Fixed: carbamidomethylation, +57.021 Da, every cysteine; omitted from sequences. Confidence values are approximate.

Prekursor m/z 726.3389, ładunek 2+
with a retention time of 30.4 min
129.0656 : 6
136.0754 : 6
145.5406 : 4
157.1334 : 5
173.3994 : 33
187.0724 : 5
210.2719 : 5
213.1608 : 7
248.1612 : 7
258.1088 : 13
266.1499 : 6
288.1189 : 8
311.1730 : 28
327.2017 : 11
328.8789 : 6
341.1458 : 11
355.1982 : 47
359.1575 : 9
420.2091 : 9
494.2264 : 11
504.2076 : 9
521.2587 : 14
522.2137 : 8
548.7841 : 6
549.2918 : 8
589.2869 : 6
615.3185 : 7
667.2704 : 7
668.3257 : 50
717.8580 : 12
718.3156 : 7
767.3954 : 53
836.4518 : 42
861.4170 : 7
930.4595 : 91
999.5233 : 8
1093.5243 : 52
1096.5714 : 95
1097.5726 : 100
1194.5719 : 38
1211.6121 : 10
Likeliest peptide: AGQ(+0.98)TYYVFTGDTK - 95%
Mods: deamidation on Q3
Formula: C66H94N14O23
Precursor error: +1.1 ppm
Explained intensity: 45%
Cleavages seen: 9 of 12
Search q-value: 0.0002
Source protein: Lipoprotein with Yx(FWY)xxD motif (FEAC_16380, A0A0D8FTF1)
Location: 64-76
Species: Ferrimicrobium acidiphilum
Matched peaks: 930.4595: y8, 767.3954: y7, 1093.5243: y9, 668.3257: y6, 1194.5719: y10, 521.2587: y5, 258.1088: b3, 341.1458: b4-H2O, 359.1575: b4, 420.2091: y4, 504.2076: b5-H2O, 288.1189: int(GQ(+0.98)T), 248.1612: y2, 667.2704: b6-H2O, 129.0656: b2, 136.0754: Imm-Y, 187.0724: int(GQ(+0.98))

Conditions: Material from Ferrimicrobium acidiphilum DSM 19497 was analysed. Experimental condition: run type: fraction series; strain: DSM 19497; material: cells; fraction: basic reverse phase fraction 07. Proteins were proteolysed with trypsin. Instrument and fragmentation method: Orbitrap Fusion, HCD.